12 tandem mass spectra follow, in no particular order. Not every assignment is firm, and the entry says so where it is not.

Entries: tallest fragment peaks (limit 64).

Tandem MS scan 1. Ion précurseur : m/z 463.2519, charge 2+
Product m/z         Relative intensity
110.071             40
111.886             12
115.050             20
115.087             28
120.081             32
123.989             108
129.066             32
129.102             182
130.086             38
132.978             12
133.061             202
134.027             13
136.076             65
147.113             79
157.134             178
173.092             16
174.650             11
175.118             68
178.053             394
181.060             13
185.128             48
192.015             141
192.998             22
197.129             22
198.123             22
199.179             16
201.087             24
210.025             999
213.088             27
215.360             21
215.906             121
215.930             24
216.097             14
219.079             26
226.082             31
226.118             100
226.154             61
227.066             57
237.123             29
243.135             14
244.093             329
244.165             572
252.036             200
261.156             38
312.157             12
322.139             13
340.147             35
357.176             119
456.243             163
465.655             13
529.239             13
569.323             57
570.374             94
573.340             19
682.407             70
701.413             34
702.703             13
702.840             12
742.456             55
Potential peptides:
1) DQLLPDPK, probability 98%
Theoretical neutral mass: 924.4916 Da
Bonds covered: 5 of 7
Residues the ladder does not order: D1-Q2, P5-D6
Labelled peaks:
* 147.113 = y1+
* 244.165 = y2+
* 456.243 = y4+
* 569.323 = y5+
* 682.407 = y6+
* 244.093 = b2+
* 357.176 = b3+
* 129.102 = y1-H2O+
* 130.086 = y1-NH3+
* 226.154 = y2-H2O+
* 226.082 = b2-H2O+
* 227.066 = b2-NH3+
* 340.147 = b3-NH3+
* 216.097 = a2+

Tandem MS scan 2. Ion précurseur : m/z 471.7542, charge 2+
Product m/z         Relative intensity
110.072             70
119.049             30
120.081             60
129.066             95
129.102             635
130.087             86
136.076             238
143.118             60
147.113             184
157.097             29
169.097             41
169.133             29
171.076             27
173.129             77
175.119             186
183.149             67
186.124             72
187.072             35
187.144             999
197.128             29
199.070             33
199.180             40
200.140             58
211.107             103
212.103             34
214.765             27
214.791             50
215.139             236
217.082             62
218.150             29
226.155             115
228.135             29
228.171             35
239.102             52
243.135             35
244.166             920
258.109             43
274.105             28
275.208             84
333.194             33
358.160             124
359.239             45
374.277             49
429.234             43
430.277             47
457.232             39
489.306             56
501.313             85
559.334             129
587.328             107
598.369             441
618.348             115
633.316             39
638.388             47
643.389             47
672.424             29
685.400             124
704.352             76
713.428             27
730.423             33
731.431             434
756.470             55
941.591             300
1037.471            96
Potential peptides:
1) AGESPAAALR, probability 90%
Theoretical neutral mass: 941.4930 Da
Bonds covered: 7 of 9
Residues the ladder does not order: A1-G2, A8-L9
Labelled peaks:
* 175.119 = y1+
* 359.239 = y3+
* 430.277 = y4+
* 501.313 = y5+
* 598.369 = y6+
* 685.400 = y7+
* 129.066 = b2+
* 258.109 = b3+

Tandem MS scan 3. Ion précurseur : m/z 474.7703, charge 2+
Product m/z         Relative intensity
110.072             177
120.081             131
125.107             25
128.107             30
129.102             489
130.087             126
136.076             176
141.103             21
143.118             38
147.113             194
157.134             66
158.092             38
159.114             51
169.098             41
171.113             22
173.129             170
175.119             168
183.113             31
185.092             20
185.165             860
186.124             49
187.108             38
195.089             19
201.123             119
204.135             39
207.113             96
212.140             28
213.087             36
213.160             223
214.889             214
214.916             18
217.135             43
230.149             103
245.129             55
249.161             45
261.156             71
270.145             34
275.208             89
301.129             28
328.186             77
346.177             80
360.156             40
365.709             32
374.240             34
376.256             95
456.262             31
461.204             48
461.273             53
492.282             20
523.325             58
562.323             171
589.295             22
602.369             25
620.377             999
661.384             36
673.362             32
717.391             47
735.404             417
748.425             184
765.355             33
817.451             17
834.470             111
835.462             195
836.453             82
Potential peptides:
1) LSSVTSLGGK, probability 99%
Theoretical neutral mass: 947.5288 Da
Bonds covered: 9 of 9
Residues the ladder does not order: none
Labelled peaks:
* 147.113 = y1+
* 204.135 = y2+
* 261.156 = y3+
* 374.240 = y4+
* 461.273 = y5+
* 562.323 = y6+
* 661.384 = y7+
* 748.425 = y8+
* 835.462 = y9+
* 201.123 = b2+
* 129.102 = y1-H2O+
* 130.087 = y1-NH3+
* 186.124 = y2-H2O+
* 187.108 = y2-NH3+
* 365.709 = y8-H2O++
* 817.451 = y9-H2O+
* 183.113 = b2-H2O+
* 270.145 = b3-H2O+
* 173.129 = a2+

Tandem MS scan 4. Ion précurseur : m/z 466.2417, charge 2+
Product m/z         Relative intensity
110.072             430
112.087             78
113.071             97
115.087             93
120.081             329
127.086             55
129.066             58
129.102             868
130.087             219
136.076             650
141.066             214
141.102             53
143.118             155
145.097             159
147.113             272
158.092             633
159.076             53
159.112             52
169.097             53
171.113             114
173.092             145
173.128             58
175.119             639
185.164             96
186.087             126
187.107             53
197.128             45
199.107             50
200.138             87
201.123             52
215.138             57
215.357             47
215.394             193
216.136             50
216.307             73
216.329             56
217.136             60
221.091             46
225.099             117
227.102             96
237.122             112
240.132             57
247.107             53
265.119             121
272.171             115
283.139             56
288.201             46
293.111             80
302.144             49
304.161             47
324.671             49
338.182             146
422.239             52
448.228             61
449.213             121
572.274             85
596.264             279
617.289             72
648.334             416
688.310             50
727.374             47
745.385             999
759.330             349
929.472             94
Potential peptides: unidentified

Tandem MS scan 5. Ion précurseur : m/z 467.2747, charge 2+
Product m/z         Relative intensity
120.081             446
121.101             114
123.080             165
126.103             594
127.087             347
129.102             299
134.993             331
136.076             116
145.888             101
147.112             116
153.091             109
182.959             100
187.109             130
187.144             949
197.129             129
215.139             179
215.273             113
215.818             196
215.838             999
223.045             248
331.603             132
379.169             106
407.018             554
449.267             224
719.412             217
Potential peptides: unidentified

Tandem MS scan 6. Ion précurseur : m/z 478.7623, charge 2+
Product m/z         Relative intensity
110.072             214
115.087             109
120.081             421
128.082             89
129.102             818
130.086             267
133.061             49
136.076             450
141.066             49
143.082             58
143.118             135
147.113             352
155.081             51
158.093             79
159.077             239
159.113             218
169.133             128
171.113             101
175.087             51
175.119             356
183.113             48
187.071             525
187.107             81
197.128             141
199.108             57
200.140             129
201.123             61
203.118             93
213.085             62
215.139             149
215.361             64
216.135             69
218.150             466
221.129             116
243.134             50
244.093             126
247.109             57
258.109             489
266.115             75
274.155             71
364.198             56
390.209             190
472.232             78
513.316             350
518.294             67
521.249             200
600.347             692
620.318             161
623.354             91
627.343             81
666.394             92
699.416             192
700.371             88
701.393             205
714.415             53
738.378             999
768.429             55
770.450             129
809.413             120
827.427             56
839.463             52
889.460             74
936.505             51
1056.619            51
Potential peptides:
1) DAAVSPLAGR, probability 85%
Theoretical neutral mass: 955.5087 Da
Bonds covered: 5 of 9
Residues the ladder does not order: D1-A2, P6-G9
Labelled peaks:
* 175.119 = y1+
* 513.316 = y5+
* 600.347 = y6+
* 699.416 = y7+
* 770.450 = y8+
* 187.071 = b2+
* 258.109 = b3+
* 158.093 = y1-NH3+
* 159.077 = a2+

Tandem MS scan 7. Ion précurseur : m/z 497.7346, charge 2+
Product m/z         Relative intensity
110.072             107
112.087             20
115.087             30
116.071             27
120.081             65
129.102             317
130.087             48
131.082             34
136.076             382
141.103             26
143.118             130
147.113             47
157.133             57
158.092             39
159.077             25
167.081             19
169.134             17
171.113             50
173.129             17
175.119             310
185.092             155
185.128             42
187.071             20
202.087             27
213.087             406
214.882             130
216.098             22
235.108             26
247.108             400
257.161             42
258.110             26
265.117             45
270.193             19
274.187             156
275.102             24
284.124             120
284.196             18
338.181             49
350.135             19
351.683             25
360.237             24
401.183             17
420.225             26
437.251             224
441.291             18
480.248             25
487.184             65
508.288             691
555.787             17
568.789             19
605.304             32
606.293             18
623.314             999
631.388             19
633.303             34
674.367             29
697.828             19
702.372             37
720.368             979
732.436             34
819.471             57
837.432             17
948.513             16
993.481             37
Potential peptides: no confident match

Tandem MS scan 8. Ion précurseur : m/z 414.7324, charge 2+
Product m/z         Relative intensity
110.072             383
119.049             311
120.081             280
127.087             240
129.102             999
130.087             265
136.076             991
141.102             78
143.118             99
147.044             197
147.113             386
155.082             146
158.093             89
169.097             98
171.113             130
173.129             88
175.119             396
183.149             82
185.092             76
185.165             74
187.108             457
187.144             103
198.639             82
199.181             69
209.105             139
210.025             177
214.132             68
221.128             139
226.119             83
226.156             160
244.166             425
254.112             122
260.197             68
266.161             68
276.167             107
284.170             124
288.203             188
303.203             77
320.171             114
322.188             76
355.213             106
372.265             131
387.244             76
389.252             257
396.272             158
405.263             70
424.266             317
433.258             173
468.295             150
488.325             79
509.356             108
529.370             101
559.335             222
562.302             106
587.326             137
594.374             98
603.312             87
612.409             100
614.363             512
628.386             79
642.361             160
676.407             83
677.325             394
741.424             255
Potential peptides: none found

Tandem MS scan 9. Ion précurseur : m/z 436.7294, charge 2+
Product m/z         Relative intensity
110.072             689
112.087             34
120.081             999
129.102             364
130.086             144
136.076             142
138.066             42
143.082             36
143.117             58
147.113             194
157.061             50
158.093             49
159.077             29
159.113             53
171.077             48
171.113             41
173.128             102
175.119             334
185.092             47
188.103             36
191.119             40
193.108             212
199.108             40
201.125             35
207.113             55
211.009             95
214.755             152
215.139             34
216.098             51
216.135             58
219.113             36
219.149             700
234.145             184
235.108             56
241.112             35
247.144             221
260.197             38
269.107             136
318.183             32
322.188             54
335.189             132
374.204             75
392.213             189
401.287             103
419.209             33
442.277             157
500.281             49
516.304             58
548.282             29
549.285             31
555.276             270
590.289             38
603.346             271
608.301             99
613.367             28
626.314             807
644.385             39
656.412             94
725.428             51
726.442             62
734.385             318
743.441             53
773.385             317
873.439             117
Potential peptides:
1) VFAYGTSK, probability 98%
Theoretical neutral mass: 871.4440 Da
Bonds covered: 7 of 7
Residues the ladder does not order: none
Labelled peaks:
* 147.113 = y1+
* 234.145 = y2+
* 335.189 = y3+
* 392.213 = y4+
* 555.276 = y5+
* 626.314 = y6+
* 773.385 = y7+
* 247.144 = b2+
* 318.183 = b3+
* 129.102 = y1-H2O+
* 130.086 = y1-NH3+
* 216.135 = y2-H2O+
* 374.204 = y4-H2O+
* 608.301 = y6-H2O+
* 219.149 = a2+
* 159.077 = int(GT)
* 191.119 = int(FA-CO)
* 207.113 = int(AY-CO)
* 219.113 = int(FA)
* 235.108 = int(AY)
* 120.081 = imm(F)
* 136.076 = imm(Y)

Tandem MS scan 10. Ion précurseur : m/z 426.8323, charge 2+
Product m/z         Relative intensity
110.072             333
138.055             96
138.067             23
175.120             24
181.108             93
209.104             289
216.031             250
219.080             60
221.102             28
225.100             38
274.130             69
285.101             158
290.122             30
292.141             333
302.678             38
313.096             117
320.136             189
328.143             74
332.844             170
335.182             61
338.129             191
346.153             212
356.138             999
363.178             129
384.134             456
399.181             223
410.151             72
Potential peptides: unassigned

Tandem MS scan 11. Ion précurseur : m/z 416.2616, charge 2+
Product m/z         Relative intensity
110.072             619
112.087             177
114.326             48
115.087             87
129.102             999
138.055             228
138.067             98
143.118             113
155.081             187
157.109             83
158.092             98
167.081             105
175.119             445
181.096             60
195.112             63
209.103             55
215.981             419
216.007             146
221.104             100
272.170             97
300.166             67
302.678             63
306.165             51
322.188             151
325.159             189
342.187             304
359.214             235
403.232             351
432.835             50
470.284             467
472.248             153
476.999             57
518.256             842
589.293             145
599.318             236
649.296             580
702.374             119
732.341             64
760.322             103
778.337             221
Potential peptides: unassigned

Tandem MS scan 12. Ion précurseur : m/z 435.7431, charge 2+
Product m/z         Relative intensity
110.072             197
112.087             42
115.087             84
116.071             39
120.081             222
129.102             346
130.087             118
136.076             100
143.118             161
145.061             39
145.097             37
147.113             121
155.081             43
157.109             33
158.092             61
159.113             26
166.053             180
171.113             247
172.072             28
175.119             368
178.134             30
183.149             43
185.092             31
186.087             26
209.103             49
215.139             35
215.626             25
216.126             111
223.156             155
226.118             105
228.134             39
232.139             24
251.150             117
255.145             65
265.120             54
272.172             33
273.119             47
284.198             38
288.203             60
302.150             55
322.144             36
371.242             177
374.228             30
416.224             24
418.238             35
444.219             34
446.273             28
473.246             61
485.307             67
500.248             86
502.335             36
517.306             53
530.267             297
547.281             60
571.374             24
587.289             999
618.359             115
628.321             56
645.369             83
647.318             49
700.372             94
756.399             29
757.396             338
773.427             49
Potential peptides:
1) LGLGGGGSPR, probability 99%
Theoretical neutral mass: 869.4719 Da
Bonds covered: 8 of 9
Residues the ladder does not order: G7-S8
Labelled peaks:
* 175.119 = y1+
* 272.172 = y2+
* 416.224 = y4+
* 473.246 = y5+
* 530.267 = y6+
* 587.289 = y7+
* 700.372 = y8+
* 757.396 = y9+
* 171.113 = b2+
* 284.198 = b3+
* 157.109 = y1-H2O+
* 158.092 = y1-NH3+
* 255.145 = y2-NH3+
* 143.118 = a2+
* 145.061 = int(GS)
* 172.072 = int(GGG)
* 185.092 = int(SP)
* 228.134 = int(GLG)
* 112.087 = imm(R-NH3)

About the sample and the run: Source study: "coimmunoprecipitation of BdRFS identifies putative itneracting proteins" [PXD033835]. Sample: Brachypodium distachyon. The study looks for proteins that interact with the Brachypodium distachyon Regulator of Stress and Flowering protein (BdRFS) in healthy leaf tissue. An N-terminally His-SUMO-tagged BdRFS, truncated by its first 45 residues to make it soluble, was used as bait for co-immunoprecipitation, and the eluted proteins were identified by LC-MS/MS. Conditions of this sample: material: leaf; health: healthy; extract: co-immunoprecipitation eluate, in-gel trypsin digest. Proteins were subjected to digestion with trypsin. Note that the instrument was Q Exactive HF. The peak lists were processed by MaxQuant, which moves fragments of known charge to their 1+ m/z.